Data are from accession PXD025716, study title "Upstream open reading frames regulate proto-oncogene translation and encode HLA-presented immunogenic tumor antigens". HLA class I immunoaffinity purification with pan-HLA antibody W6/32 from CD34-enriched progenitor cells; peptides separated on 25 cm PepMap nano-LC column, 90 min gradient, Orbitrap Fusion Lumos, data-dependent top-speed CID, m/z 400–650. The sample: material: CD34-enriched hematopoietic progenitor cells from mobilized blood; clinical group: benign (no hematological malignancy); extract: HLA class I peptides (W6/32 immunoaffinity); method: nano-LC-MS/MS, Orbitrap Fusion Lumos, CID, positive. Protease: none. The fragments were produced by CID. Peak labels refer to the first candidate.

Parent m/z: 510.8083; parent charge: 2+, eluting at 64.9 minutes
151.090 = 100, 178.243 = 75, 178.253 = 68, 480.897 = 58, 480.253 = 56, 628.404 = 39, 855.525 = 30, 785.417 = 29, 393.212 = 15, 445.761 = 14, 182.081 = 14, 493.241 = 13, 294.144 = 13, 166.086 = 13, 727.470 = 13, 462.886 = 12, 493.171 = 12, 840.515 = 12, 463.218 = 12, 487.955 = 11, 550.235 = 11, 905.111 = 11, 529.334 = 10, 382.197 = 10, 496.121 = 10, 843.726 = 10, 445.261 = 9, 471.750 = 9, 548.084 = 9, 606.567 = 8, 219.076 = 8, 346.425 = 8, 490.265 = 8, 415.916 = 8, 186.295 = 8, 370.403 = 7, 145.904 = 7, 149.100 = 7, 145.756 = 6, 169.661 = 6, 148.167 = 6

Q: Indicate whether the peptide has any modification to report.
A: Negative.

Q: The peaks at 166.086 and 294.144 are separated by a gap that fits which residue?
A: The gap amounts to 128.058; the matching residue is glutamine (Q) at residue mass 128.059.

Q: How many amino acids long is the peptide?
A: Residues: 9.

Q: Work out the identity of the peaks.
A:
y1: 166.086
y2: 294.144
y3: 393.212
b5: 529.334
b6: 628.404
b7: 727.470
b8: 855.525

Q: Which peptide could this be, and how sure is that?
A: KTSVLVVQF
Confidence: near certain, 99%
Alternatives: none

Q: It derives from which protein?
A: Two pore channel protein 1 (TPCN1, Q9ULQ1), residues 176 to 184.